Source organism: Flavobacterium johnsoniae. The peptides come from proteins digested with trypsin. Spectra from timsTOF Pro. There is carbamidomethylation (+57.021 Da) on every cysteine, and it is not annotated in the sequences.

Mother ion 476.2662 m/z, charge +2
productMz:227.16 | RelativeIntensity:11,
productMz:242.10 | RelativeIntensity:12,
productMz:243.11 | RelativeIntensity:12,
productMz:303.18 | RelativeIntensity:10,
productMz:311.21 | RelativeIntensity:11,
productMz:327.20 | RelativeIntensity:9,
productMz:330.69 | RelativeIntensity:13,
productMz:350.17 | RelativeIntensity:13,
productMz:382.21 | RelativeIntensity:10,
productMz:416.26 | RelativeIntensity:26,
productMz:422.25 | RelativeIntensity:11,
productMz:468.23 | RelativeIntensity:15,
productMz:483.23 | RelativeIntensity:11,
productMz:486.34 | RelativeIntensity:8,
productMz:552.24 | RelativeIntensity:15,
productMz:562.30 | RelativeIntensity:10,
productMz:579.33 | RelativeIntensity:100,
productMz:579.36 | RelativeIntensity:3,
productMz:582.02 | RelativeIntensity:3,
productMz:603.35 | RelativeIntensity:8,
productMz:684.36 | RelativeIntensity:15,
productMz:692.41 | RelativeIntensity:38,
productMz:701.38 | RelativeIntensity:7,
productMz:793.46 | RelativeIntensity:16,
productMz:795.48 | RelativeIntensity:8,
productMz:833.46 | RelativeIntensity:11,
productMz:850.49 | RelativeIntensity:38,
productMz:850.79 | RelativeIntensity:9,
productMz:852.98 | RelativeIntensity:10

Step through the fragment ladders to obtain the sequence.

From precursor m/z 476.2662 and charge 2+, the neutral mass comes to 950.518 Da.

Take water plus a proton (19.018) as the start and read the y series from the C-terminus:
y2 303.18: +284.16 = a gap consistent with Q + R
y3 416.26: +113.08 = L/I
y4 579.33: +163.07 = Y
y5 692.41: +113.08 = L/I
y6 793.46: +101.05 = T
y7 850.49: +57.03 = G
Spacing between the final y ion and MH+: 101.04 = T

Combined: TGTLYL[284.16 Da]. These steps give only the mass of each gap. I and L are not distinguished.

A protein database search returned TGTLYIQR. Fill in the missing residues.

Gap 284.16 -> QR (284.160)
Its calculated mass is 950.519 Da, and the precursor gives 950.518.

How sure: almost certain, 99%
Identified fragments: y4 at 579.33, y7 at 850.49, y5 at 692.41, y3 at 416.26, y6 at 793.46, y7-NH3 at 833.46, y2 at 303.18, y4-NH3 at 562.30